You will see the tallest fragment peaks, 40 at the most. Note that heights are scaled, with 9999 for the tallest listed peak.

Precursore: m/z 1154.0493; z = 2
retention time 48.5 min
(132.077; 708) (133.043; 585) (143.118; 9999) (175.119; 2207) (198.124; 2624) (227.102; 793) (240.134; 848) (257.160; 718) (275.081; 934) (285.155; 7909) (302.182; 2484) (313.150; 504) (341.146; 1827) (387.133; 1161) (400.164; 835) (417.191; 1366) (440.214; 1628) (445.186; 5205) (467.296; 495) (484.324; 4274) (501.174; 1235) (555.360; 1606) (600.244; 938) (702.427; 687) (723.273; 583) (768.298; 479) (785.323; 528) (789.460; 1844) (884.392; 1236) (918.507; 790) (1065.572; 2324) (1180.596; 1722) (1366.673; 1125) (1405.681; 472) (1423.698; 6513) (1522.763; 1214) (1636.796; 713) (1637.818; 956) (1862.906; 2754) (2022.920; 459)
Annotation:
ion	m/z
imm(C(cam))	133.043
a1	143.118
y1	175.119
internal PE	227.102
a2	257.160
internal NC[+57.0215]	275.081
b2	285.155
internal PEN	341.146
internal C[+57.0215]PE	387.133
a3	417.191
internal PENV	440.214
b3	445.186
y4-17	467.296
y4	484.324
internal NC[+57.0215]PE	501.174
y5	555.360
y6	702.427
b6-17	768.298
b6	785.323
y7	789.460
b7	884.392
y8	918.507
y9	1065.572
y10	1180.596
y11	1366.673
y12-18	1405.681
y12	1423.698
y13	1522.763
y14	1636.796
y16	1862.906
y17	2022.920
Peptide matches:
1. [+57.0215]-INC[+57.0215]PENVGWDFESFAPLVR, 70%

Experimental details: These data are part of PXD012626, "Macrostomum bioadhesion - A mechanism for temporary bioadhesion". Sample species: Macrostomum lignano. The sample: strain: DV1; material: adhesive footprints. Digested with trypsin. For these measurements the instrument was Q Exactive and fragmentation was done by HCD.